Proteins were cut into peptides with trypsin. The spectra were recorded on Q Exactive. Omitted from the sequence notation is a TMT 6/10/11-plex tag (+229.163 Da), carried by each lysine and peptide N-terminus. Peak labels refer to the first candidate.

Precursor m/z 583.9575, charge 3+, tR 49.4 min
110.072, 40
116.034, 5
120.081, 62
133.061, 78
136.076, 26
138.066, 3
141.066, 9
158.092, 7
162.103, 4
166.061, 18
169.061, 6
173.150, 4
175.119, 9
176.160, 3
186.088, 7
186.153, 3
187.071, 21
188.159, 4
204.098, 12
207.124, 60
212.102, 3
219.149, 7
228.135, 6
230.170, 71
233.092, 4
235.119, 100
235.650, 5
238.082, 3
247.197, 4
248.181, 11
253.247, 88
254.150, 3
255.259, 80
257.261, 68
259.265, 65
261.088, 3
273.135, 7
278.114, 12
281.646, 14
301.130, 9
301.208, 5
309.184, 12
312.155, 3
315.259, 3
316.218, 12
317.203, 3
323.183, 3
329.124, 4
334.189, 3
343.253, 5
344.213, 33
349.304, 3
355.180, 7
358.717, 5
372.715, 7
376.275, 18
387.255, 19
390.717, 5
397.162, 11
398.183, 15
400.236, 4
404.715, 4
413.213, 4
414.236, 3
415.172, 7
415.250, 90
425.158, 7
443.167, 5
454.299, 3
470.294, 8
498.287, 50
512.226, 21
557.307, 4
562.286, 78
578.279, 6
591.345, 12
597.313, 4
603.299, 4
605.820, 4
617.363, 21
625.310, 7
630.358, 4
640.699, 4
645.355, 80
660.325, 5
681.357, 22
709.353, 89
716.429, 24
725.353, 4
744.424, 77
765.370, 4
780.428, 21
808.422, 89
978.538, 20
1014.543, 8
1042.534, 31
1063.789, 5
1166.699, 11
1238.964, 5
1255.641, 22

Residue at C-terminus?
N = asparagine.

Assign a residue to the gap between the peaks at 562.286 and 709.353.
The separation is 147.067, consistent with phenylalanine (F) at residue mass 147.068.

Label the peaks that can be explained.
ion	m/z
immonium H	110.07
y1-NH3	116.03
immonium F	120.08
y1	133.06
immonium Y	136.08
y2-H2O	186.09
y2-NH3	187.07
y2	204.10
intact tag	230.17
a1	316.22
internal VPH	334.19
b1	344.21
a2	387.26
internal PHY	398.18
y4-H2O	413.21
internal HYN	415.17
b2	415.25
b3-CH4SO	498.29
internal PHYN	512.23
b3	562.29
precursor-NH3 3+	578.28
b8 2+	603.30
internal PHYNL	625.31
b4-CH4SO	645.36
b9 2+	660.33
a4	681.36
b4	709.35
b5-CH4SO	744.42
b11-NH3 2+	765.37
a5	780.43
b5	808.42
b7-CH4SO	978.54
a7	1014.54
b7	1042.53
b9-CH4SO	1255.64

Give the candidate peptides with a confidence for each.
NAM(+15.99)FVPHYNLNAN
Est. probability: 0.99